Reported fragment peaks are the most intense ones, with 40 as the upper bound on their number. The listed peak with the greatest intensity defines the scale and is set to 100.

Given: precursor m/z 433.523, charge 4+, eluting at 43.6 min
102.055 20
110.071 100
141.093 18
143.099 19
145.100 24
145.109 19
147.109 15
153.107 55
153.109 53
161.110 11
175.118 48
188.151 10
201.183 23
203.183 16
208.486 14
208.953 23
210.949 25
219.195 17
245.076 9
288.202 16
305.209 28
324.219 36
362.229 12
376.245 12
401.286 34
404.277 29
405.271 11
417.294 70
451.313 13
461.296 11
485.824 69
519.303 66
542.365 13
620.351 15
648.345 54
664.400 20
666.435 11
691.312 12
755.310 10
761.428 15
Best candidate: [+304.2054]-VDEIHK[+304.2054]ILR (0.99)
PTMs: an iTRAQ 8-plex tag on the N-terminus and an iTRAQ 8-plex tag on K6 | Formula: C64[13C]14H135N21[15N]2O20 | Calculated mass: 1730.0664 Da | Explained intensity: 60% | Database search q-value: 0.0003 | Precursor neutral mass: 1730.063 Da
Peak assignments:
102.055 20 imm. E
110.071 100 imm. H
141.093 18 none
143.099 19 none
145.100 24 none
145.109 19 none
147.109 15 none
153.107 55 none
153.109 53 none
161.110 11 none
175.118 48 y1
188.151 10 none
201.183 23 none
203.183 16 none
208.486 14 none
208.953 23 none
210.949 25 none
219.195 17 none
245.076 9 int. DE
288.202 16 y2
305.209 28 tag ion
324.219 36 y5^3
362.229 12 none
376.245 12 none
401.286 34 y3
404.277 29 b1
405.271 11 none
417.294 70 y4^2
451.313 13 none
461.296 11 none
485.824 69 y5^2
519.303 66 b2
542.365 13 y6^2
620.351 15 a3
648.345 54 b3
664.400 20 y8^2
666.435 11 none
691.312 12 none
755.310 10 none
761.428 15 b4

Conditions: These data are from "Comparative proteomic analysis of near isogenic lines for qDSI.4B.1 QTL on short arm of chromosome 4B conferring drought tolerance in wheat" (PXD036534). Origin (species): Triticum aestivum. Near-isogenic wheat lines differing at the drought tolerance QTL qDSI.4B.1 on chromosome 4BS (tolerant versus susceptible isolines) were grown under well-watered or drought stress conditions, and flag leaves were sampled 7 days after anthesis. Leaf proteomes were compared by iTRAQ 8-plex labelling to find proteins behind the tolerance, with three biological replicates. Recorded for this sample: strain: near-isogenic line pair qDSI.4B.1-8; material: flag leaf; time: 7 days after anthesis; fraction: 8. Proteins were digested with trypsin. The spectra were recorded on Q Exactive HF.